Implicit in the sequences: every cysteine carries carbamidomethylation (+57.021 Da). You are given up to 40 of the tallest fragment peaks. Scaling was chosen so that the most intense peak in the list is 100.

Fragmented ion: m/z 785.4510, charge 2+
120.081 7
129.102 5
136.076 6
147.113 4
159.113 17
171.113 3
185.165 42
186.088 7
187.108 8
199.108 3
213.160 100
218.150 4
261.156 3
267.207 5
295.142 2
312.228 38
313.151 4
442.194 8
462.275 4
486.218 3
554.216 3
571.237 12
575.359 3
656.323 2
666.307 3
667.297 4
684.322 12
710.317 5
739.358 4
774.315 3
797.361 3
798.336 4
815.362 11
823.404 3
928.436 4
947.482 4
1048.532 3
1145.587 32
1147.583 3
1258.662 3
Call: VLVIPTNEELMIAK
Assignment confidence: almost certain
Elemental formula: C71H124N16O21S
Mass error: +1.7 ppm
Intensity explained: 73%
Protein: Acetate kinase (ackA, S5ZP21)
Precursor neutral mass: 1568.887 Da
Ion assignments:
120.081 7 n/a
129.102 5 y1-H2O
136.076 6 n/a
147.113 4 y1
159.113 17 n/a
171.113 3 internal PT-CO
185.165 42 a2
186.088 7 n/a
187.108 8 n/a
199.108 3 internal PT
213.160 100 b2
218.150 4 y2
261.156 3 n/a
267.207 5 n/a
295.142 2 internal PTN-H2O
312.228 38 b3
313.151 4 internal PTN
442.194 8 internal PTNE
462.275 4 y4
486.218 3 internal NEEL
554.216 3 n/a
571.237 12 internal PTNEE
575.359 3 y5
656.323 2 n/a
666.307 3 n/a
667.297 4 n/a
684.322 12 internal PTNEEL
710.317 5 n/a
739.358 4 n/a
774.315 3 n/a
797.361 3 n/a
798.336 4 n/a
815.362 11 n/a
823.404 3 n/a
928.436 4 n/a
947.482 4 y8
1048.532 3 y9
1145.587 32 y10
1147.583 3 n/a
1258.662 3 y11

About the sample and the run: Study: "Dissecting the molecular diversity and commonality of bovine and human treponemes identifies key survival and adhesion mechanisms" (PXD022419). The peptides come from proteins digested with trypsin. Run on Q Exactive.